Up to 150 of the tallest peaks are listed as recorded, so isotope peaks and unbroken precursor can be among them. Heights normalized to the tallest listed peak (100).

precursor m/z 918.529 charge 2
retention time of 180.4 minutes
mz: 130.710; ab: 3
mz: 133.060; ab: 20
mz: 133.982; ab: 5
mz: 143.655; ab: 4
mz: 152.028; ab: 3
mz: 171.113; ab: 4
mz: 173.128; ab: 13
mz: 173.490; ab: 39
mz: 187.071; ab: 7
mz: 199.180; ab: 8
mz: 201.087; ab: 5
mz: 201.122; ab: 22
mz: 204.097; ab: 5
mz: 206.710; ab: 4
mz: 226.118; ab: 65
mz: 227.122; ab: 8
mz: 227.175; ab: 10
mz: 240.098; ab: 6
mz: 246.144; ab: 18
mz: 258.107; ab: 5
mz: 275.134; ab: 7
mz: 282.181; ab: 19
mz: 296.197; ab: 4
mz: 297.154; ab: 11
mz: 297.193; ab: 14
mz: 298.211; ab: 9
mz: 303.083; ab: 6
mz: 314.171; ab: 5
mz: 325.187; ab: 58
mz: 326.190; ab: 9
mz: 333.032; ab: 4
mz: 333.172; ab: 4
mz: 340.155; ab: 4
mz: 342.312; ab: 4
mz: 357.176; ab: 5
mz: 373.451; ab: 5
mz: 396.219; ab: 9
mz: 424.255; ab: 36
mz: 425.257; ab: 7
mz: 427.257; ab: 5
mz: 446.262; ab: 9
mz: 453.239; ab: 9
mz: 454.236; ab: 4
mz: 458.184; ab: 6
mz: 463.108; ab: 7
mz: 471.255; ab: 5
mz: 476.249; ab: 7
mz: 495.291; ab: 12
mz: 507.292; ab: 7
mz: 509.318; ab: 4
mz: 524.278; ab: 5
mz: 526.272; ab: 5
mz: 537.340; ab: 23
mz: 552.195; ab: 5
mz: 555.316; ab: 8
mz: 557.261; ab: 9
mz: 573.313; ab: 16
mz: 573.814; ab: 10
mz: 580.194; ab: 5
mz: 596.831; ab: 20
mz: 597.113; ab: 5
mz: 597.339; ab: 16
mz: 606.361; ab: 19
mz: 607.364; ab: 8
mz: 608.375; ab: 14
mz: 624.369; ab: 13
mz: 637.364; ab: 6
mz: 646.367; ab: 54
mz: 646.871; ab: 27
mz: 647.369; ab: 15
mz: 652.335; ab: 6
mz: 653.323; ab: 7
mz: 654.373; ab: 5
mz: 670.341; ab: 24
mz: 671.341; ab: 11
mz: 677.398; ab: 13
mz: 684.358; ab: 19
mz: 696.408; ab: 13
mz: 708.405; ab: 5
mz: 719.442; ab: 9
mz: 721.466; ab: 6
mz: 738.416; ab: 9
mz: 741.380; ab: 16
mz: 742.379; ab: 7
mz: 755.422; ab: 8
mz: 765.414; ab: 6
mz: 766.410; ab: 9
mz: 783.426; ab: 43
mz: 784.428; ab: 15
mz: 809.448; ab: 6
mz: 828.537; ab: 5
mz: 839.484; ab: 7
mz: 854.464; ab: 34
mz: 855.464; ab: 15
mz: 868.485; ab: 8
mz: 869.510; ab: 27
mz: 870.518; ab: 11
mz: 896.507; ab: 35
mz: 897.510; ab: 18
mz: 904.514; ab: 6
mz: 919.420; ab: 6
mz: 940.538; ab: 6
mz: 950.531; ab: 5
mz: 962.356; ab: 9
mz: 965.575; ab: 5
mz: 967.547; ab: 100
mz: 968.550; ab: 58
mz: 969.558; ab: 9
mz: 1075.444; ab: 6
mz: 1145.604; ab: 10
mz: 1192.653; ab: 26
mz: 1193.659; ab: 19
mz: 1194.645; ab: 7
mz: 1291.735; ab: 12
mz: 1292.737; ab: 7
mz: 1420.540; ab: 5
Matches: {"LLAEQEVLAPQVVLSLGG": 0.99}
PTMs: none | Formula: C83H142N20O26 | Intensity explained: 46% | Bond coverage: 14 of 17 | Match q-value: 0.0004 | From protein: Lysosomal alpha-mannosidase (Man2b1, O09159) | Protein's organism: Mus musculus | Measured neutral mass: 1835.043 Da
Assignments: 133.060: y2, 199.180: a2, 227.175: b2, 246.144: y3, 282.181: internal-LAP, 297.154: internal-APQ, 298.211: b3, 314.171: internal-LAE, 325.187: internal-PQV, 326.190: internal-PQV 13C, 333.172: y4, 357.176: internal-QEV, 424.255: internal-PQVV, 425.257: internal-PQVV 13C, 427.257: b4, 446.262: y5, 537.340: internal-PQVVL, 555.316: b5, 624.369: internal-PQVVLS, 684.358: b6, 755.422: y8-NH3, 765.414: b7-H2O, 766.410: b7-NH3, 783.426: b7, 784.428: b7 13C, 869.510: y9, 870.518: y9 13C, 896.507: b8, 897.510: b8 13C, 940.538: y10, 950.531: b9-NH3, 967.547: b9, 968.550: b9 13C, 969.558: b9 13C2, 1192.653: b11, 1193.659: b11 13C, 1291.735: b12, 1292.737: b12 13C

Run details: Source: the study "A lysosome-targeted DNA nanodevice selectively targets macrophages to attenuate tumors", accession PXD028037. organism=Mus musculus. Enzymatic digestion was performed using trypsin. Acquisition: HCD on Orbitrap Fusion Lumos.